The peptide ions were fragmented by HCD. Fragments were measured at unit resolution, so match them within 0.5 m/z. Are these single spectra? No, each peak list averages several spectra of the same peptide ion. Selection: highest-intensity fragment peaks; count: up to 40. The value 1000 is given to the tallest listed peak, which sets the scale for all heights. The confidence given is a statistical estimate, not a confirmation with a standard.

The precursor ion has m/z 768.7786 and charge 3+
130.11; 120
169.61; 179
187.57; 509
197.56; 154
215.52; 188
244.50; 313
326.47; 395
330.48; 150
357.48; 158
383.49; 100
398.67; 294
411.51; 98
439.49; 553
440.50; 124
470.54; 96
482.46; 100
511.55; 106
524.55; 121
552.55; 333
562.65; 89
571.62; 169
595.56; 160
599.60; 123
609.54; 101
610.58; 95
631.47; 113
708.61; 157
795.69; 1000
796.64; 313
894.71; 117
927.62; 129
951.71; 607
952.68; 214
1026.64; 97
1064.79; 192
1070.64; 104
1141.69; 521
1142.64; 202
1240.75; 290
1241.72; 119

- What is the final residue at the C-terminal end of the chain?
  K = lysine.

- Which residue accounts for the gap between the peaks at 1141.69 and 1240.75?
  They sit 99.06 apart, and that matches valine (V) (residue mass 99.07).

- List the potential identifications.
  #1 TLDWDKPTLAVLGVPVEILPK (0.99)

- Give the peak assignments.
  {"a2": 187.57, "b2": 215.52, "y2": 244.50, "b3": 330.48, "y3": 357.48, "y7^2": 398.67, "y4": 470.54, "b10-H2O^2": 562.65, "b10^2": 571.62, "y5": 599.60, "b5": 631.47, "y7": 795.69, "y7 13C": 796.64, "y8": 894.71, "y9": 951.71, "y9 13C": 952.68, "y10": 1064.79, "b9": 1070.64, "b10": 1141.69, "b10 13C": 1142.64, "b11": 1240.75, "b11 13C": 1241.72}

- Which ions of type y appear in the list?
  y2, y3, y4, y5, y7, y8, y9 and y10.

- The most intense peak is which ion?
  The peak at m/z 795.69 is assigned to y7, which represents the last 7 residues (PVEILPK), charge 1+.

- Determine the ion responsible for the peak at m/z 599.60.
  For m/z 599.60, the assignment is y5: the last 5 residues (EILPK), charge 1+.

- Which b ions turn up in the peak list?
  b2, b3, b5, b9, b10 and b11.